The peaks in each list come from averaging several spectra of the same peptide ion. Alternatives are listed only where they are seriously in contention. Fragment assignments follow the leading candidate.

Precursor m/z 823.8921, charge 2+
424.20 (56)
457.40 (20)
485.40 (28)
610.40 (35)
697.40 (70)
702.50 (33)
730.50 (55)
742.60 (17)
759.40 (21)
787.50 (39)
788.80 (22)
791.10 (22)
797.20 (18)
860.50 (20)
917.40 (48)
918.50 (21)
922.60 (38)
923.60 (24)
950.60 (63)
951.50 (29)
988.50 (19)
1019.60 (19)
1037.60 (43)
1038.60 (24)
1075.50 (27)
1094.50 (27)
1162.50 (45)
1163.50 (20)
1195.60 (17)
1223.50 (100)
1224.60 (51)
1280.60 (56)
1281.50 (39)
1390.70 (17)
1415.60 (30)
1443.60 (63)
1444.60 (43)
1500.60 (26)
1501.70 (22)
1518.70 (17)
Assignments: [(424.20, "y4"), (610.40, "y6"), (697.40, "y7"), (860.50, "y8"), (917.40, "y9"), (988.50, "y10"), (1075.50, "y11"), (1162.50, "y12"), (485.40, "b5"), (730.50, "b8"), (787.50, "b9"), (950.60, "b10"), (1037.60, "b11"), (1094.50, "b12"), (1223.50, "b13"), (1280.60, "b14"), (1443.60, "b15"), (1500.60, "b16"), (1019.60, "b11-H2O"), (457.40, "a5"), (759.40, "a9"), (1195.60, "a13"), (918.50, "y9 isotope"), (951.50, "b10 isotope"), (1038.60, "b11 isotope"), (1163.50, "y12 isotope"), (1224.60, "b13 isotope"), (1281.50, "b14 isotope"), (1444.60, "b15 isotope"), (1501.70, "b16 isotope")]
What it could be:
1. TRGAVSSAGYSGEGYGK | secure
Modified residues: none | Elemental formula: C69H107N21O26 | Monoisotopic mass: 1645.7696 Da | Share of listed intensity explained: 83% | Cleavages seen: 12 of 16 | Protein match: Uncharacterized protein C23H3.15c (SPAC23H3.15c, P78890)

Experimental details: The sample material stems from Schizosaccharomyces pombe. MS/MS fragmentation: CID. Fragment tolerance: 0.5 m/z.